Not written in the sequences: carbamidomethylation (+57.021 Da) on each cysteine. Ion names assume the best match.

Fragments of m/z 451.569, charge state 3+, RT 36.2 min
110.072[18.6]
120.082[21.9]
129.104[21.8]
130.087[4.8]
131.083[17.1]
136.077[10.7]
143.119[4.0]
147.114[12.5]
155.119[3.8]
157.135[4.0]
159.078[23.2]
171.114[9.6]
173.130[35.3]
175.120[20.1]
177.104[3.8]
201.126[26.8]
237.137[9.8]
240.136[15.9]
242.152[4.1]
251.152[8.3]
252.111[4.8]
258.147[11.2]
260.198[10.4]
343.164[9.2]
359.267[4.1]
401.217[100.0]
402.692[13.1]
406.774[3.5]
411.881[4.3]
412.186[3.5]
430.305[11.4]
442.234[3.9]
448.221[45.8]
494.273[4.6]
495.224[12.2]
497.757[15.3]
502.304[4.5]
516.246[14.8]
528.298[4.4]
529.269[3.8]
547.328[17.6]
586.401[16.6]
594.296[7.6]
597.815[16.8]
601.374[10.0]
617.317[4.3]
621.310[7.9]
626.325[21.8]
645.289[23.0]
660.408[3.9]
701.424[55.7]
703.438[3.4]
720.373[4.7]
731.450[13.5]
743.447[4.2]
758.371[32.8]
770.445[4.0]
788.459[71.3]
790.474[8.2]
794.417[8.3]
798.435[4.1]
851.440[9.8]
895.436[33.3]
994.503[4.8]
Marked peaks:
175.120: y1 +R
401.217: y3 +PE
516.246: y4 +D
645.289: y5 +E
758.371: y6 +L
895.436: y7 +H
448.221: y7²⁺
994.503: y8 +V
497.757: y8²⁺
597.815: y10²⁺ +SL
626.325: y11²⁺ +G
159.078: b2 +TG
617.317: y11-H2O²⁺
131.083: a2
173.130: internal SL-CO
201.126: internal SL
237.137: internal VH
240.136: internal GSL-H2O
251.152: internal HL
258.147: internal GSL
495.224: internal HLED
110.072: H immonium
Shortlist:
1. TGSLVHLEDPER - firm, 99%
Chemical formula: C57H93N17O21; Monoisotopic mass: 1351.6732 Da; Explained intensity: 54%; Protein match: Protein phosphatase Slingshot homolog 1 (SSH1, Q8WYL5); Protein positions: 526-537; Taxon: Homo sapiens; Order not fixed by the main ion series: S3-L4, P10-E11

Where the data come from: The sample material stems from Homo sapiens. The method of fragmentation was HCD.